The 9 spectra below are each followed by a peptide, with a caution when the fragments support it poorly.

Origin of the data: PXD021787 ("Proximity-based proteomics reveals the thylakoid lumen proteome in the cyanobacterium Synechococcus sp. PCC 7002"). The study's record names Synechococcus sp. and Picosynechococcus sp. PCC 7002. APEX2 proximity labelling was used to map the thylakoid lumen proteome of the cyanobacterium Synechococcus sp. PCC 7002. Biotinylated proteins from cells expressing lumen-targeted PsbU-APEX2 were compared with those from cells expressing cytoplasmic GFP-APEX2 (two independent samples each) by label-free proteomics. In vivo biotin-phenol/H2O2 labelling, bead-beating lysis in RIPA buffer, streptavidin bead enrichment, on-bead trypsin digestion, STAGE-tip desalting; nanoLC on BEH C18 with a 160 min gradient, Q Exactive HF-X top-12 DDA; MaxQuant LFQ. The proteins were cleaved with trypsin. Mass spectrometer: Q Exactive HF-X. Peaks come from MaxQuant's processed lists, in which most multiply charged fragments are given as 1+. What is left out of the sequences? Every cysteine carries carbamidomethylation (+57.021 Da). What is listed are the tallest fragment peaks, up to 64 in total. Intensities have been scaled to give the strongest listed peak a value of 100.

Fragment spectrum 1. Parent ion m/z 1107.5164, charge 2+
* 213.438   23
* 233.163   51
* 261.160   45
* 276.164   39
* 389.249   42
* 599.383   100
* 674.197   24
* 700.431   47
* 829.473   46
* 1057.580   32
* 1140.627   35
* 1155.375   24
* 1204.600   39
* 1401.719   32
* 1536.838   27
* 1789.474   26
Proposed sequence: FLEDDENFM(ox)EVETPILTR
Est. probability: 0.90
Other contenders: none
Assignments:
* 213.438   23 ?
* 233.163   51 a2
* 261.160   45 b2
* 276.164   39 y2
* 389.249   42 y3
* 599.383   100 y5
* 674.197   24 ?
* 700.431   47 y6
* 829.473   46 y7
* 1057.580   32 y9
* 1140.627   35 ?
* 1155.375   24 ?
* 1204.600   39 ?
* 1401.719   32 ?
* 1536.838   27 ?
* 1789.474   26 ?

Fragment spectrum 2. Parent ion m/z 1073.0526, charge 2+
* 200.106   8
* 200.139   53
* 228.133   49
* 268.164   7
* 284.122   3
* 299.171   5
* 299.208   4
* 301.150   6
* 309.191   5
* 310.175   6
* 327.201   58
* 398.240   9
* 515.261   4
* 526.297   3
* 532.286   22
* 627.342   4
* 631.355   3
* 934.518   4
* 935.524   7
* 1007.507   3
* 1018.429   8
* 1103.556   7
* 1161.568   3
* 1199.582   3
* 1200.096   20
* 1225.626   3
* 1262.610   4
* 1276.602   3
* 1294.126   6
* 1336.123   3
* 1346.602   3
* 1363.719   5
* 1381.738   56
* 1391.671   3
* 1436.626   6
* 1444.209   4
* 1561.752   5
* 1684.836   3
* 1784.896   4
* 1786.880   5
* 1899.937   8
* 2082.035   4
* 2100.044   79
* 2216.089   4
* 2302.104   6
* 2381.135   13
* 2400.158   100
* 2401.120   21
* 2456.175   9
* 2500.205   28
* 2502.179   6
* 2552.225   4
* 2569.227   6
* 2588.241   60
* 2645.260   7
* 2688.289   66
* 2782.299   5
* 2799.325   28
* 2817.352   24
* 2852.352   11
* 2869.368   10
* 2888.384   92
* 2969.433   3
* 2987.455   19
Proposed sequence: SAIQALGEITGEGVTESVLDR
Est. probability: 0.60
Other contenders: anything else 0.40
Assignments:
* 200.106   8 ?
* 200.139   53 ?
* 228.133   49 ?
* 268.164   7 ?
* 284.122   3 ?
* 299.171   5 ?
* 299.208   4 ?
* 301.150   6 ?
* 309.191   5 ?
* 310.175   6 ?
* 327.201   58 ?
* 398.240   9 ?
* 515.261   4 ?
* 526.297   3 ?
* 532.286   22 ?
* 627.342   4 ?
* 631.355   3 ?
* 934.518   4 ?
* 935.524   7 ?
* 1007.507   3 ?
* 1018.429   8 ?
* 1103.556   7 ?
* 1161.568   3 y11
* 1199.582   3 ?
* 1200.096   20 ?
* 1225.626   3 ?
* 1262.610   4 y12
* 1276.602   3 ?
* 1294.126   6 ?
* 1336.123   3 ?
* 1346.602   3 ?
* 1363.719   5 ?
* 1381.738   56 ?
* 1391.671   3 ?
* 1436.626   6 ?
* 1444.209   4 ?
* 1561.752   5 y15
* 1684.836   3 ?
* 1784.896   4 ?
* 1786.880   5 ?
* 1899.937   8 ?
* 2082.035   4 ?
* 2100.044   79 ?
* 2216.089   4 ?
* 2302.104   6 ?
* 2381.135   13 ?
* 2400.158   100 ?
* 2401.120   21 ?
* 2456.175   9 ?
* 2500.205   28 ?
* 2502.179   6 ?
* 2552.225   4 ?
* 2569.227   6 ?
* 2588.241   60 ?
* 2645.260   7 ?
* 2688.289   66 ?
* 2782.299   5 ?
* 2799.325   28 ?
* 2817.352   24 ?
* 2852.352   11 ?
* 2869.368   10 ?
* 2888.384   92 ?
* 2969.433   3 ?
* 2987.455   19 ?

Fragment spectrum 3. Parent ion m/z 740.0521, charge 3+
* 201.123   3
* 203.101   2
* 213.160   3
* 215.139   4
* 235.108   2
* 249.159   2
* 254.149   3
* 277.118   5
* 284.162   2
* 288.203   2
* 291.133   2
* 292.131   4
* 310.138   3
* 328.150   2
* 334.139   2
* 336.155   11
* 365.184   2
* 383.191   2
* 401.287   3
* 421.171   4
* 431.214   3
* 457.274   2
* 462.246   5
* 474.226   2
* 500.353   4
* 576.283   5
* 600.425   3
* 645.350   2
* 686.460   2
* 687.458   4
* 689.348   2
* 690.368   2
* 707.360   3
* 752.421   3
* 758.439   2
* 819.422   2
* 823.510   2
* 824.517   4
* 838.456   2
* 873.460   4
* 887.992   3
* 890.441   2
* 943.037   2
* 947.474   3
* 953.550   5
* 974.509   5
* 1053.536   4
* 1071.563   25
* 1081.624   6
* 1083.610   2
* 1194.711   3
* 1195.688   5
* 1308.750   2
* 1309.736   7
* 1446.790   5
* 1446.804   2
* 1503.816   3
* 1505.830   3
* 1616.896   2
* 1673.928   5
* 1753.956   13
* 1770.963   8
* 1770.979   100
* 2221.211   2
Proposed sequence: TTLDIYPTELPTDLEQQLK
Est. probability: 0.90
Other contenders: none
Assignments:
* 201.123   3 ?
* 203.101   2 b2
* 213.160   3 ?
* 215.139   4 ?
* 235.108   2 ?
* 249.159   2 ?
* 254.149   3 ?
* 277.118   5 ?
* 284.162   2 ?
* 288.203   2 ?
* 291.133   2 ?
* 292.131   4 ?
* 310.138   3 ?
* 328.150   2 ?
* 334.139   2 ?
* 336.155   11 ?
* 365.184   2 ?
* 383.191   2 ?
* 401.287   3 ?
* 421.171   4 ?
* 431.214   3 b4
* 457.274   2 ?
* 462.246   5 ?
* 474.226   2 ?
* 500.353   4 ?
* 576.283   5 ?
* 600.425   3 ?
* 645.350   2 y5
* 686.460   2 ?
* 687.458   4 ?
* 689.348   2 b6-18
* 690.368   2 ?
* 707.360   3 b6
* 752.421   3 ?
* 758.439   2 y6
* 819.422   2 ?
* 823.510   2 ?
* 824.517   4 ?
* 838.456   2 ?
* 873.460   4 y7
* 887.992   3 ?
* 890.441   2 ?
* 943.037   2 ?
* 947.474   3 ?
* 953.550   5 ?
* 974.509   5 y8
* 1053.536   4 y9-18
* 1071.563   25 y9
* 1081.624   6 ?
* 1083.610   2 ?
* 1194.711   3 ?
* 1195.688   5 ?
* 1308.750   2 ?
* 1309.736   7 ?
* 1446.790   5 ?
* 1446.804   2 ?
* 1503.816   3 ?
* 1505.830   3 ?
* 1616.896   2 ?
* 1673.928   5 ?
* 1753.956   13 ?
* 1770.963   8 ?
* 1770.979   100 ?
* 2221.211   2 ?

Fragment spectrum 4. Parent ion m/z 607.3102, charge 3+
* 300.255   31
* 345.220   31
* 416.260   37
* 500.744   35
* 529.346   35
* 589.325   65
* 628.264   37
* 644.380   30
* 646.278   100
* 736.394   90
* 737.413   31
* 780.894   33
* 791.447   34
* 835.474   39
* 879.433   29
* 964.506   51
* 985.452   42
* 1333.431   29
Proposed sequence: ERTGSDPIEVFETAIR
Est. probability: 0.90
Other contenders: none
Assignments:
* 300.255   31 ?
* 345.220   31 ?
* 416.260   37 ?
* 500.744   35 ?
* 529.346   35 ?
* 589.325   65 y5
* 628.264   37 b6-18
* 644.380   30 ?
* 646.278   100 b6
* 736.394   90 y6
* 737.413   31 ?
* 780.894   33 ?
* 791.447   34 ?
* 835.474   39 y7
* 879.433   29 ?
* 964.506   51 y8
* 985.452   42 b9
* 1333.431   29 ?

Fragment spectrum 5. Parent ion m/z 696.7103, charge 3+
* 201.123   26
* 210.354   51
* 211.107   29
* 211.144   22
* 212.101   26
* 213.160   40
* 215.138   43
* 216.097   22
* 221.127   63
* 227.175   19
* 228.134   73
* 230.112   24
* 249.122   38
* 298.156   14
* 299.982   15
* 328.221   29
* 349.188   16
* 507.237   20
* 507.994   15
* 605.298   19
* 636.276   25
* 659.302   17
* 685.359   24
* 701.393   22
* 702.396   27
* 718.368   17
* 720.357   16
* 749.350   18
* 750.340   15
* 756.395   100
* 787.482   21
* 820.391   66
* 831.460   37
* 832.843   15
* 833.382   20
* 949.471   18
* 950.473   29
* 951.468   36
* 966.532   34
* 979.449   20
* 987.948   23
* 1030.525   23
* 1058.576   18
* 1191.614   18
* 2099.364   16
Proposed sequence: IKM(ox)TVELINPIAIEQGM(ox)R
Est. probability: 0.90
Other contenders: none
Assignments:
* 201.123   26 ?
* 210.354   51 ?
* 211.107   29 ?
* 211.144   22 ?
* 212.101   26 ?
* 213.160   40 ?
* 215.138   43 ?
* 216.097   22 ?
* 221.127   63 ?
* 227.175   19 ?
* 228.134   73 ?
* 230.112   24 ?
* 249.122   38 ?
* 298.156   14 ?
* 299.982   15 ?
* 328.221   29 ?
* 349.188   16 ?
* 507.237   20 y4
* 507.994   15 ?
* 605.298   19 ?
* 636.276   25 y5
* 659.302   17 ?
* 685.359   24 y6-64
* 701.393   22 ?
* 702.396   27 ?
* 718.368   17 b6
* 720.357   16 ?
* 749.350   18 y6
* 750.340   15 ?
* 756.395   100 y7-64
* 787.482   21 ?
* 820.391   66 y7
* 831.460   37 b7
* 832.843   15 ?
* 833.382   20 ?
* 949.471   18 ?
* 950.473   29 ?
* 951.468   36 ?
* 966.532   34 y9-64
* 979.449   20 ?
* 987.948   23 ?
* 1030.525   23 y9
* 1058.576   18 b9
* 1191.614   18 ?
* 2099.364   16 ?

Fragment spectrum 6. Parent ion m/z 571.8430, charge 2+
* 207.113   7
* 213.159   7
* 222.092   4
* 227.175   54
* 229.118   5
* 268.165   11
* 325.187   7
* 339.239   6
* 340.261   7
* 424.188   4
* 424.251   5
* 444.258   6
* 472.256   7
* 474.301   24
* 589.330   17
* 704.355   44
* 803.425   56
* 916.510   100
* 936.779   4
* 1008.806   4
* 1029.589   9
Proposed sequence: ILIEEIVASR
Est. probability: 0.90
Other contenders: none
Assignments:
* 207.113   7 ?
* 213.159   7 internal IV
* 222.092   4 ?
* 227.175   54 b2
* 229.118   5 ?
* 268.165   11 ?
* 325.187   7 ?
* 339.239   6 ?
* 340.261   7 b3
* 424.188   4 ?
* 424.251   5 ?
* 444.258   6 ?
* 472.256   7 ?
* 474.301   24 ?
* 589.330   17 ?
* 704.355   44 ?
* 803.425   56 y7
* 916.510   100 y8
* 936.779   4 ?
* 1008.806   4 ?
* 1029.589   9 y9

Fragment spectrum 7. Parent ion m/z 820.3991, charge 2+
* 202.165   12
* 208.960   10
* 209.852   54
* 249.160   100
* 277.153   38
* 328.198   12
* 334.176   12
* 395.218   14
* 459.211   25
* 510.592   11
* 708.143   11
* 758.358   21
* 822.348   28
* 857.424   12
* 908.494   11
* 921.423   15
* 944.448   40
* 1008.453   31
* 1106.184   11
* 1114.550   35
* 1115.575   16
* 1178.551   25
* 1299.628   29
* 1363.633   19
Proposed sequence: YIGQGLSVTFDHM(ox)R
Est. probability: 0.99
Other contenders: none
Assignments:
* 202.165   12 ?
* 208.960   10 ?
* 209.852   54 ?
* 249.160   100 a2
* 277.153   38 b2
* 328.198   12 ?
* 334.176   12 b3
* 395.218   14 ?
* 459.211   25 y3
* 510.592   11 ?
* 708.143   11 ?
* 758.358   21 y6-64
* 822.348   28 y6
* 857.424   12 y7-64
* 908.494   11 ?
* 921.423   15 y7
* 944.448   40 y8-64
* 1008.453   31 y8
* 1106.184   11 ?
* 1114.550   35 ?
* 1115.575   16 ?
* 1178.551   25 y10
* 1299.628   29 ?
* 1363.633   19 y12

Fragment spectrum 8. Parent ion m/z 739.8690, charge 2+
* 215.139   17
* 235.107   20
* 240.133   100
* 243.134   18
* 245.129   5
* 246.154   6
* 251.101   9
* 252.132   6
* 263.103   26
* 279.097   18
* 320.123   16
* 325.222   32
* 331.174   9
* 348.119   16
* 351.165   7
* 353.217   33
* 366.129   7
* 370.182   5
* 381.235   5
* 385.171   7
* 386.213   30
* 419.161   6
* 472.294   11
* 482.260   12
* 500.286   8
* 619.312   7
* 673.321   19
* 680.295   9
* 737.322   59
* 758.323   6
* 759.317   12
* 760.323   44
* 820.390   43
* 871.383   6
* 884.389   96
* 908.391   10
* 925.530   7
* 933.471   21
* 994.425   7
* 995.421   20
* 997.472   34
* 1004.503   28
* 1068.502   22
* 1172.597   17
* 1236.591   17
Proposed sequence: LEPAAIFGTQM(ox)ER
Est. probability: 0.99
Other contenders: none
Assignments:
* 215.139   17 a2
* 235.107   20 ?
* 240.133   100 internal PAA
* 243.134   18 b2
* 245.129   5 ?
* 246.154   6 ?
* 251.101   9 ?
* 252.132   6 ?
* 263.103   26 ?
* 279.097   18 ?
* 320.123   16 ?
* 325.222   32 ?
* 331.174   9 ?
* 348.119   16 ?
* 351.165   7 ?
* 353.217   33 internal PAAI
* 366.129   7 ?
* 370.182   5 ?
* 381.235   5 ?
* 385.171   7 ?
* 386.213   30 ?
* 419.161   6 ?
* 472.294   11 ?
* 482.260   12 b5
* 500.286   8 internal PAAIF
* 619.312   7 ?
* 673.321   19 y6-64
* 680.295   9 y5
* 737.322   59 y6
* 758.323   6 ?
* 759.317   12 ?
* 760.323   44 ?
* 820.390   43 y7-64
* 871.383   6 ?
* 884.389   96 y7
* 908.391   10 ?
* 925.530   7 ?
* 933.471   21 y8-64
* 994.425   7 ?
* 995.421   20 ?
* 997.472   34 y8
* 1004.503   28 ?
* 1068.502   22 y9
* 1172.597   17 y11-64
* 1236.591   17 y11

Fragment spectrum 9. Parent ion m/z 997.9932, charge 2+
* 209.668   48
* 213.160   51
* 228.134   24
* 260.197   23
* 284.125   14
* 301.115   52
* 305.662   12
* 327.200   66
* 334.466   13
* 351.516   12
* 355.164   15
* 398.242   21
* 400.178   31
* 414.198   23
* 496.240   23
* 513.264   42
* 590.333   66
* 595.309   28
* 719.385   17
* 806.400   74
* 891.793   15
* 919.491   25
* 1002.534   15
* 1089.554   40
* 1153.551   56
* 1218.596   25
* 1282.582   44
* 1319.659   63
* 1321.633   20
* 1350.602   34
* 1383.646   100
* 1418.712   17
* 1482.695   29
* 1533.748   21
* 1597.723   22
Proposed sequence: VLNADVTESM(ox)ISEGCIIK
Est. probability: 0.99
Other contenders: none
Assignments:
* 209.668   48 ?
* 213.160   51 b2
* 228.134   24 internal LN
* 260.197   23 y2
* 284.125   14 ?
* 301.115   52 internal NAD
* 305.662   12 ?
* 327.200   66 b3
* 334.466   13 ?
* 351.516   12 ?
* 355.164   15 ?
* 398.242   21 b4
* 400.178   31 internal NADV
* 414.198   23 internal LNAD
* 496.240   23 b5-17
* 513.264   42 b5
* 590.333   66 y5
* 595.309   28 b6-17
* 719.385   17 y6
* 806.400   74 y7
* 891.793   15 ?
* 919.491   25 y8
* 1002.534   15 ?
* 1089.554   40 y10-64
* 1153.551   56 y10
* 1218.596   25 y11-64
* 1282.582   44 y11
* 1319.659   63 ?
* 1321.633   20 ?
* 1350.602   34 ?
* 1383.646   100 y12
* 1418.712   17 y13-64
* 1482.695   29 y13
* 1533.748   21 y14-64
* 1597.723   22 y14